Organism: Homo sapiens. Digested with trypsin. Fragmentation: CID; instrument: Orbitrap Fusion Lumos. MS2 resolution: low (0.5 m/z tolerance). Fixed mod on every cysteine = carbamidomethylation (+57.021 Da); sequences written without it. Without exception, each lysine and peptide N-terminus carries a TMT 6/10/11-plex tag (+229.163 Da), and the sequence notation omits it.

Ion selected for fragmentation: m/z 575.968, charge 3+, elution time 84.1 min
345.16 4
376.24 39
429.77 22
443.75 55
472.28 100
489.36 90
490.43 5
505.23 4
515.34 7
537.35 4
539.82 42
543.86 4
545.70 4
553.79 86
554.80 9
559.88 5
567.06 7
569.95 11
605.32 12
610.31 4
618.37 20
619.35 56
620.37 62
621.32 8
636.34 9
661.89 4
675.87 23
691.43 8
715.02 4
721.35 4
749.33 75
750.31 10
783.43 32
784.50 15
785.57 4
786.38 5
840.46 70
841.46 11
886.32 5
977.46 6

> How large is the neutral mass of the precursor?
Take the m/z, subtract 1.00728, multiply what remains by 3, and you get 1724.882 Da.

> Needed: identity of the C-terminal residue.
Residue: lysine (K).

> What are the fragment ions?
345.16: b1
376.24: y1
443.75: b5++
472.28: b6++
489.36: y2
490.43: y2 M+1
505.23: b2
553.79: b7++
569.95: precursor-H2O+++
610.31: b8-H2O++
618.37: b3
619.35: b8++
620.37: y3
621.32: y3 M+1
675.87: b9++
691.43: y9++
721.35: a4
749.33: b4
750.31: b4 M+1
783.43: y4
784.50: y4 M+1
840.46: y5
841.46: y5 M+1
886.32: b5
977.46: y6

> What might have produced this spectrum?
DCIMHGYMLK
P(correct): 99%

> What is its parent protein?
G protein-coupled receptor kinase 3 (GRK3, P35626), residues 558 to 567.

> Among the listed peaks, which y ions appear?
y1, y2, y3, y4, y5, y6 and y9.